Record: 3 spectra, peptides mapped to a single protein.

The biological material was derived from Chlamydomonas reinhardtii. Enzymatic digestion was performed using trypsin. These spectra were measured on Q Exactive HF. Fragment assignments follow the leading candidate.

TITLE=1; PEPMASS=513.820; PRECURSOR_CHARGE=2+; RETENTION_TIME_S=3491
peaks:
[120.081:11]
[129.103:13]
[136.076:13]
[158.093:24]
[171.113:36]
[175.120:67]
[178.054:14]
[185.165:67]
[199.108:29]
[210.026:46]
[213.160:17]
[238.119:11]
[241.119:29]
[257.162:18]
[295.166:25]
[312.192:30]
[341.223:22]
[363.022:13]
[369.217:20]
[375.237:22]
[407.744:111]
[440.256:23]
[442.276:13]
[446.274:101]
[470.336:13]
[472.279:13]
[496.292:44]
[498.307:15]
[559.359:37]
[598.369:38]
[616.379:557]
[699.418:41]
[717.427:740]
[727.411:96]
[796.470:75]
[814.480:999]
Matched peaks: 158.093 [y1-NH3+], 171.113 [internal GL], 175.120 [y1+], 185.165 [a2+], 199.108 [internal PT], 213.160 [b2+], 369.217 [internal PTGL], 375.237 [y3+], 407.744 [y8++], 446.274 [y4+], 559.359 [y5+], 598.369 [y6-H2O+], 616.379 [y6+], 699.418 [y7-H2O+], 717.427 [y7+], 796.470 [y8-H2O+], 814.480 [y8+]
Assignment: IVPTGLAVTR (confident, 99%)

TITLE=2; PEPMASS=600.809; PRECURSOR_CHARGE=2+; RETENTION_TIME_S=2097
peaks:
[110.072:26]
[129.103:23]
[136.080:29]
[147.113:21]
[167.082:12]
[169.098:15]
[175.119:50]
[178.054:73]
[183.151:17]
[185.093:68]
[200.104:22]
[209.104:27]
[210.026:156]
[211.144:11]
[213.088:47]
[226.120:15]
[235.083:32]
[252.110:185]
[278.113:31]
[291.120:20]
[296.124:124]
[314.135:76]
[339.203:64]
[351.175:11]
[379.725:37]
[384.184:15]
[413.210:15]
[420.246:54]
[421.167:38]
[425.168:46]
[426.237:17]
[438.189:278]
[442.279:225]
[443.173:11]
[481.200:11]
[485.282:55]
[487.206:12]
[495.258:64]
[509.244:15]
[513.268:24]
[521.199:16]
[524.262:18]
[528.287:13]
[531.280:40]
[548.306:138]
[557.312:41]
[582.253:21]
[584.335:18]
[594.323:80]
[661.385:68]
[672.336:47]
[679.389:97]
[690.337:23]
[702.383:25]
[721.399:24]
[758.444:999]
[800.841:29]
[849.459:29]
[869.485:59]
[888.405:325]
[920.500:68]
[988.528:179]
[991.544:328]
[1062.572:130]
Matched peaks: 129.103 [y1-H2O+], 147.113 [y1+], 183.151 [internal PI-CO], 185.093 [a2+], 211.144 [internal PI], 213.088 [b2+], 296.124 [b3-H2O+], 314.135 [b3+], 339.203 [internal PIQ], 379.725 [y7++], 420.246 [y4+], 425.168 [b4-H2O+], 426.237 [internal PIQS], 443.173 [b4+], 513.268 [internal PIQSS], 531.280 [y5-NH3+], 548.306 [y5+], 661.385 [y6+], 758.444 [y7+], 869.485 [y8-H2O+], 988.528 [y9+]
Assignment: DPTEPIQSSVK (confident, 99%)

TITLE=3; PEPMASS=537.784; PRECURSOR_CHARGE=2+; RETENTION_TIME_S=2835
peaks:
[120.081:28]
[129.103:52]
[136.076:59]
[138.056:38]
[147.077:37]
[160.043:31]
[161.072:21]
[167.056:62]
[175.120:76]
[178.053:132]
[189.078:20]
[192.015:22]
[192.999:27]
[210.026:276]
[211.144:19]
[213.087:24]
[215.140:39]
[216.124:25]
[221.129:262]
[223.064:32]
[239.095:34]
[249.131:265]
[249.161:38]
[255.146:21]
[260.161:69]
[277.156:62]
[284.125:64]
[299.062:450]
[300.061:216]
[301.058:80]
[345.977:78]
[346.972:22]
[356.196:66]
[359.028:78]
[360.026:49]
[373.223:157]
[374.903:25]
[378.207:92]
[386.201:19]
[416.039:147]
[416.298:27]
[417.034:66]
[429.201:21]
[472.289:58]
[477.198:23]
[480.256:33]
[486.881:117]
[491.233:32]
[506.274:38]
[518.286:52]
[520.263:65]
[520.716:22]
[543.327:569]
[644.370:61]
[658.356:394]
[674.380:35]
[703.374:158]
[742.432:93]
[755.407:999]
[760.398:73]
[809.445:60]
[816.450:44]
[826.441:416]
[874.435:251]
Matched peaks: 120.081 [immonium F], 175.120 [y1+], 213.087 [internal PD], 221.129 [a2+], 284.125 [internal APD], 356.196 [y3-NH3+], 373.223 [y3+], 378.207 [y7++], 472.289 [y4+], 543.327 [y5+], 658.356 [y6+], 755.407 [y7+], 826.441 [y8+]
Assignment: TFAPDAVPTR (confident, 99%)

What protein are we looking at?
ER membrane protein complex subunit 1 (CHLRE_01g042550v5, A0A2K3E7I4).

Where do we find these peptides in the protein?
TFAPDAVPTR (517-526), DPTEPIQSSVK (676-686), IVPTGLAVTR (819-828).

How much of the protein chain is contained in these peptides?
31 of 972 residues covered (3%).